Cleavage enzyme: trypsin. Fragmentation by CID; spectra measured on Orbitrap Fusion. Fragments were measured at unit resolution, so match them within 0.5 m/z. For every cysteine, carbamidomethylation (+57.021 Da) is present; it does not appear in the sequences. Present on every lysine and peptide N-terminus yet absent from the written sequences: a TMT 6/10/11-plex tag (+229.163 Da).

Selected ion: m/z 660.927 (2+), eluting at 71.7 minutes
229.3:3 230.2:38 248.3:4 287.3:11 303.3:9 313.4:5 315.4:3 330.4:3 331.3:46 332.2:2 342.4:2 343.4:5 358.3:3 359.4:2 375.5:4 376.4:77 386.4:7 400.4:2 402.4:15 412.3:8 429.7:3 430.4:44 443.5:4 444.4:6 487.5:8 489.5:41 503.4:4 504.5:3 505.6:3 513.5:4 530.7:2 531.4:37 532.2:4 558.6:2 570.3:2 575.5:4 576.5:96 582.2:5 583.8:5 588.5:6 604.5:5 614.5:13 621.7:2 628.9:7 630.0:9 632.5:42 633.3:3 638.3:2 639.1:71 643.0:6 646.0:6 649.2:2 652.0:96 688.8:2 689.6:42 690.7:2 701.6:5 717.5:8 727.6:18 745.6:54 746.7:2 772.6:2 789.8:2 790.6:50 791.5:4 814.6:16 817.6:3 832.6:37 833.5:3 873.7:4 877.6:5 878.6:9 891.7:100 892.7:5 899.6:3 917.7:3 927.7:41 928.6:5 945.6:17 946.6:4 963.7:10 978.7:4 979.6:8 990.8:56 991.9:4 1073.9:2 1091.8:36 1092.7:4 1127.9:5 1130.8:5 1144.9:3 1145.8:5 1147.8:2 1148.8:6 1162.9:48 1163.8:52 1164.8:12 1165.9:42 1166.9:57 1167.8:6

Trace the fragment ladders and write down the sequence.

The precursor ion (m/z 660.927, charge 2+) has a neutral mass of 1319.839 Da.

From a start of water plus a proton (19.018), the y ions read from the C-terminal end:
y1 376.4: +357.4 = K(+229.16)
y2 489.5: +113.1 = L/I
y3 576.5: +87.0 = S
y4 689.6: +113.1 = L/I
y5 790.6: +101.0 = T
y6 891.7: +101.1 = T
y7 990.8: +99.1 = V
Beyond the last y ion, up to the whole peptide (MH+): 330.0 = T with the terminal +229.16

Start at 1.007 (a proton) and follow the b series from the N-terminus:
b1 331.3: +330.3 = T with the terminal +229.16
b2 430.4: +99.1 = V
b3 531.4: +101.0 = T
b4 632.5: +101.1 = T
b5 745.6: +113.1 = L/I
b6 832.6: +87.0 = S
b7 945.6: +113.0 = L/I
MH+ minus water minus the last b ion: 357.2 = K(+229.16)

The assignment is TVTTLSIK, and calculation gives its mass as 1319.843 Da. These steps cannot tell L from I.

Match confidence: confident, 99%
Assigned peaks: a1+ = 303.3, b1+ = 331.3, y1-H2O+ = 358.3, y1+ = 376.4, a2+ = 402.4, b2-H2O+ = 412.3, b2+ = 430.4, y2+ = 489.5, a3+ = 503.4, b3-H2O+ = 513.5, b3+ = 531.4, y3-H2O+ = 558.6, y3+ = 576.5, a4+ = 604.5, b4-H2O+ = 614.5, b4+ = 632.5, b4+ iso1 = 633.3, precursor-H2O++ = 652.0, y4+ = 689.6, y4+ iso1 = 690.7, b5-H2O+ = 727.6, b5+ = 745.6, b5+ iso1 = 746.7, y5-H2O+ = 772.6, y5+ = 790.6, y5+ iso1 = 791.5, b6-H2O+ = 814.6, b6+ = 832.6, b6+ iso1 = 833.5, y6-H2O+ = 873.7, y6+ = 891.7, y6+ iso1 = 892.7, a7+ = 917.7, b7-H2O+ = 927.7, b7-H2O+ iso1 = 928.6, b7+ = 945.6, b7+ iso1 = 946.6, y7+ = 990.8, y7+ iso1 = 991.9